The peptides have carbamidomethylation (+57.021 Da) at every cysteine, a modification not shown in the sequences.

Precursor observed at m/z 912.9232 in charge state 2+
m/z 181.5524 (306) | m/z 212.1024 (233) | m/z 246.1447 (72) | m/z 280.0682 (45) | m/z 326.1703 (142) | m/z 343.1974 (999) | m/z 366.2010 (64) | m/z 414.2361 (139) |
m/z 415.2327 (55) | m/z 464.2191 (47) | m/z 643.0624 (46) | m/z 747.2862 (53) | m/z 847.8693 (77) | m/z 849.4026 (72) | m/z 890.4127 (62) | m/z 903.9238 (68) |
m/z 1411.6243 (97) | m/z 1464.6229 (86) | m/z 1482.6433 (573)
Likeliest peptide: YGKDATNVGDEGGFAPNI
How sure: 90%
Modified residues: none; Molecular formula: C79H117N21O29; Calculated mass: 1823.8326 Da; Error: -0.4 ppm; Bond coverage: 5 of 17; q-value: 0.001; Observed mass: 1823.832 Da
Fragment ions:
m/z 181.5524 (306) = ? | m/z 212.1024 (233) = int. PN | m/z 246.1447 (72) = y2 | m/z 280.0682 (45) = ? | m/z 326.1703 (142) = y3-NH3 | m/z 343.1974 (999) = y3 | m/z 366.2010 (64) = ? | m/z 414.2361 (139) = y4 |
m/z 415.2327 (55) = ? | m/z 464.2191 (47) = b4 | m/z 643.0624 (46) = ? | m/z 747.2862 (53) = ? | m/z 847.8693 (77) = ? | m/z 849.4026 (72) = b8 | m/z 890.4127 (62) = ? | m/z 903.9238 (68) = prec-H2O 2+ |
m/z 1411.6243 (97) = b14 | m/z 1464.6229 (86) = b15-H2O | m/z 1482.6433 (573) = b15

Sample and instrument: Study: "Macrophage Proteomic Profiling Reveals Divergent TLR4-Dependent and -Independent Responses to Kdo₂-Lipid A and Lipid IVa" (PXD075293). The biological material was derived from Mus musculus. Cleavage enzyme: trypsin. Mass spectrometer: LTQ Orbitrap Elite. Fragmentation method: HCD.